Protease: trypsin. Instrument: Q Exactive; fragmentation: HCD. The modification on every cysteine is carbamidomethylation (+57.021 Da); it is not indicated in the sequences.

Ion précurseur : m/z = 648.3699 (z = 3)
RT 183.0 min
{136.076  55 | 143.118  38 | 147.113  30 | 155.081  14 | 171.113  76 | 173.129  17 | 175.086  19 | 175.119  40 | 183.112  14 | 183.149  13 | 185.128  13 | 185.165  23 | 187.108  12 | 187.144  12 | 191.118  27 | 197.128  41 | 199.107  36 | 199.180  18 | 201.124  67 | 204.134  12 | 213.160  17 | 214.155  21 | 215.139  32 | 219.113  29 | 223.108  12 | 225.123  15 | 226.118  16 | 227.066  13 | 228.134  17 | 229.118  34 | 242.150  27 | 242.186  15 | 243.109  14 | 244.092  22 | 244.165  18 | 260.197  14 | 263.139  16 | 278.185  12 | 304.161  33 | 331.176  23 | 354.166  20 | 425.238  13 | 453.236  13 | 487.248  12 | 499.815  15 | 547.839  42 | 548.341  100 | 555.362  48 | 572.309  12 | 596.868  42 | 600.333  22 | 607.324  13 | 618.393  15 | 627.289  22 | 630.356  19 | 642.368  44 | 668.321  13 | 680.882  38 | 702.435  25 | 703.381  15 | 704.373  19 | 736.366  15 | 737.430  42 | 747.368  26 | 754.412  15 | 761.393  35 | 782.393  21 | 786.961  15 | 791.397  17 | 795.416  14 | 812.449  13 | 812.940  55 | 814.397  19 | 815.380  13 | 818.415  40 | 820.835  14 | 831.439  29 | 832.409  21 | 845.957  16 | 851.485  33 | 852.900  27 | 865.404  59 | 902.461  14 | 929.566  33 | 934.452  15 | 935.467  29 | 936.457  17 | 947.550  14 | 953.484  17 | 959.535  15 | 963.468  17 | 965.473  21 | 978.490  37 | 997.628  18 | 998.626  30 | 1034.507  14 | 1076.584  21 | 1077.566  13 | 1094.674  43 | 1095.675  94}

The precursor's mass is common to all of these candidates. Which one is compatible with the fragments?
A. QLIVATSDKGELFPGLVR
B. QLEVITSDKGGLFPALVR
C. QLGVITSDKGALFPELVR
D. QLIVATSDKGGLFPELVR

Select B (QLEVITSDKGGLFPALVR). Series b and y, matched ions: 3 for A, 11 for B, 3 for C and 3 for D.

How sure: 0.99
Explained peaks: 175.119 y1+, 555.362 y5+, 278.185 y5++, 702.435 y6+, 929.566 y9+, 630.356 y12++, 680.882 y13++, 737.430 y14++, 786.961 y15++, 851.485 y16++, 242.150 b2+, 225.123 b2-NH3+, 354.166 b3-NH3+, 453.236 b4-NH3+, 214.155 a2+, 642.368 precursor-H2O+++